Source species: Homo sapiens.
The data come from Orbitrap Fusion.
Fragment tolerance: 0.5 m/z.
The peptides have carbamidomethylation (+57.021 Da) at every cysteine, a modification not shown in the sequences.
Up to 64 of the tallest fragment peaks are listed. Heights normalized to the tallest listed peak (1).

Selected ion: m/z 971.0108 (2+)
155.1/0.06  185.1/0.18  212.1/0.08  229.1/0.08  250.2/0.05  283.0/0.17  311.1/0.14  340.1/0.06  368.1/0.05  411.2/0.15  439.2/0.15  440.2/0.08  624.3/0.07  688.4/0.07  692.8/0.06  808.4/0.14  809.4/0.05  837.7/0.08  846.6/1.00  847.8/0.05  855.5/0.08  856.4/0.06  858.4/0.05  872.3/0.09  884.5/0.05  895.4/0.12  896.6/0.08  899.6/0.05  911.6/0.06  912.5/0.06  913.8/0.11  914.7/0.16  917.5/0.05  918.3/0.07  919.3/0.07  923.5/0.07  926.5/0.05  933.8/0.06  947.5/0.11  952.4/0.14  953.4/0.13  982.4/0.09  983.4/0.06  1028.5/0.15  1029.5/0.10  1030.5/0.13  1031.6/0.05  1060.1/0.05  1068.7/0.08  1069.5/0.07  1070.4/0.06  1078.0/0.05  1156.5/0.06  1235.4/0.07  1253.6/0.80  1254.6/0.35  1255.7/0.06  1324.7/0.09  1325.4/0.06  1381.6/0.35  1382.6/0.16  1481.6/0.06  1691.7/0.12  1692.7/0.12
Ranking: {"LK[Label:13C(6)15N(2)]PGGVGAPSSSSPSPSPSAR[Label:13C(6)15N(4)]": 0.99}
Elemental formula: C69[13C]12H135N19[15N]6O29 | Theoretical neutral mass: 1940.0082 Da | Backbone bonds with an ion: 12 of 20 | Protein: Symplekin (SYMPK, Q92797) | Location: 1159-1179 | Neutral mass: 1940.007 Da | Order not shown by the fragments: P3-V6, P14-S15, P16-A20
Fragment assignments:
155.1/0.06[?]  185.1/0.18[y1]  212.1/0.08[?]  229.1/0.08[?]  250.2/0.05[b2]  283.0/0.17[?]  311.1/0.14[?]  340.1/0.06[?]  368.1/0.05[?]  411.2/0.15[?]  439.2/0.15[?]  440.2/0.08[?]  624.3/0.07[y6]  688.4/0.07[b8]  692.8/0.06[?]  808.4/0.14[y8]  809.4/0.05[y8 iso1]  837.7/0.08[?]  846.6/1.00[y19++]  847.8/0.05[?]  855.5/0.08[b10-NH3]  856.4/0.06[b10-NH3 iso1]  858.4/0.05[?]  872.3/0.09[b10]  884.5/0.05[?]  895.4/0.12[y9]  896.6/0.08[?]  899.6/0.05[?]  911.6/0.06[?]  912.5/0.06[?]  913.8/0.11[?]  914.7/0.16[y20++]  917.5/0.05[?]  918.3/0.07[?]  919.3/0.07[?]  923.5/0.07[?]  926.5/0.05[?]  933.8/0.06[?]  947.5/0.11[?]  952.4/0.14[?]  953.4/0.13[?]  982.4/0.09[y10]  983.4/0.06[y10 iso1]  1028.5/0.15[b12-H2O]  1029.5/0.10[?]  1030.5/0.13[?]  1031.6/0.05[?]  1060.1/0.05[?]  1068.7/0.08[?]  1069.5/0.07[?]  1070.4/0.06[?]  1078.0/0.05[?]  1156.5/0.06[y12]  1235.4/0.07[?]  1253.6/0.80[y13]  1254.6/0.35[y13 iso1]  1255.7/0.06[?]  1324.7/0.09[y14]  1325.4/0.06[?]  1381.6/0.35[y15]  1382.6/0.16[y15 iso1]  1481.6/0.06[?]  1691.7/0.12[y19]  1692.7/0.12[y19 iso1]